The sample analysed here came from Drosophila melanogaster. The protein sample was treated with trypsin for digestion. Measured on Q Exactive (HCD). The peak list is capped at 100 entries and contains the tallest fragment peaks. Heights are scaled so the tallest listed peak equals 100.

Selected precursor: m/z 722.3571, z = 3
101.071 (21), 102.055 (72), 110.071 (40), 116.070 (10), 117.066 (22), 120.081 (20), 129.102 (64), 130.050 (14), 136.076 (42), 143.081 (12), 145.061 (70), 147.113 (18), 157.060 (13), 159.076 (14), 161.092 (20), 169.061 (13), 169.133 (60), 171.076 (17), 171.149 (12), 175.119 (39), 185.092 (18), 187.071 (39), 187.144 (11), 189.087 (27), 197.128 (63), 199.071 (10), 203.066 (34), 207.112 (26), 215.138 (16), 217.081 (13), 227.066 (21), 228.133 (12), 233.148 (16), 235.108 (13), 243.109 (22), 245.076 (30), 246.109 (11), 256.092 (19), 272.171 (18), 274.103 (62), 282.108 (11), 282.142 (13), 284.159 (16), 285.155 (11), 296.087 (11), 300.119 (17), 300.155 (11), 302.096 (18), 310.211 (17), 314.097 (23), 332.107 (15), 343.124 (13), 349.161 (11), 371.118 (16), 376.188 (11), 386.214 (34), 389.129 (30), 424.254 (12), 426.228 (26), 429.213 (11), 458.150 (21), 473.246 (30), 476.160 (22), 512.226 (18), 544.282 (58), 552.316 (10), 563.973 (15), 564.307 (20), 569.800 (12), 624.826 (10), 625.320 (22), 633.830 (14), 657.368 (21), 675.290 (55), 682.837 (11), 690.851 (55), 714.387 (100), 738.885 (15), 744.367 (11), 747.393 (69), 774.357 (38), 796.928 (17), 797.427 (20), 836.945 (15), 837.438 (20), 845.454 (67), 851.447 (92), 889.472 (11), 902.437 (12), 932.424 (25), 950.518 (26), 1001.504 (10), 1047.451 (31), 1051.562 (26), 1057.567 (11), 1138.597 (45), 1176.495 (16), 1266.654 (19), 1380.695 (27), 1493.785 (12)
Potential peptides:
- SGEDSPVLNQSTVHGIASPNR, 0.99
Modified residues: none; Chemical formula: C89H145N29O34; Calculated monoisotopic mass: 2164.0509 Da; Share of listed intensity explained: 72%; Cleavages seen: 18 of 20; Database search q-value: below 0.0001
Annotation: 101.071 = Q immonium, 102.055 = E immonium, 110.071 = H immonium, 117.066 = a2, 145.061 = b2, 159.076 = internal-AS, 161.092 = internal-ST-28, 169.061 = internal-GE-18, 169.133 = internal-PV-28, 171.076 = internal-ST-18, 175.119 = y1, 185.092 = internal-SP, 187.071 = internal-GE, 189.087 = internal-ST, 197.128 = internal-PV, 203.066 = internal-DS, 217.081 = internal-ED-28, 227.066 = internal-ED-18, 228.133 = internal-LN, 243.109 = internal-NQ, 245.076 = internal-ED, 246.109 = a3, 256.092 = b3-18, 274.103 = b3, 282.108 = internal-DSP-18, 284.159 = internal-SPV, 300.119 = internal-DSP, 302.096 = internal-GED, 310.211 = internal-PVL, 314.097 = internal-EDS-18, 332.107 = internal-EDS, 371.118 = b4-18, 386.214 = y3, 389.129 = b4, 424.254 = internal-PVLN, 426.228 = y8^2+, 458.150 = b5-18, 473.246 = y4, 476.160 = b5, 544.282 = y5, 552.316 = internal-PVLNQ, 569.800 = y11^2+, 624.826 = y12-18^2+, 625.320 = y12-17^2+, 633.830 = y12^2+, 657.368 = y6, 690.851 = y13^2+, 714.387 = y7, 738.885 = y14-17^2+, 747.393 = y14^2+, 796.928 = y15^2+, 797.427 = y15^2+ isotope, 836.945 = y16-17^2+, 845.454 = y16^2+, 851.447 = y8, 950.518 = y9, 1051.562 = y10, 1138.597 = y11, 1266.654 = y12, 1380.695 = y13, 1493.785 = y14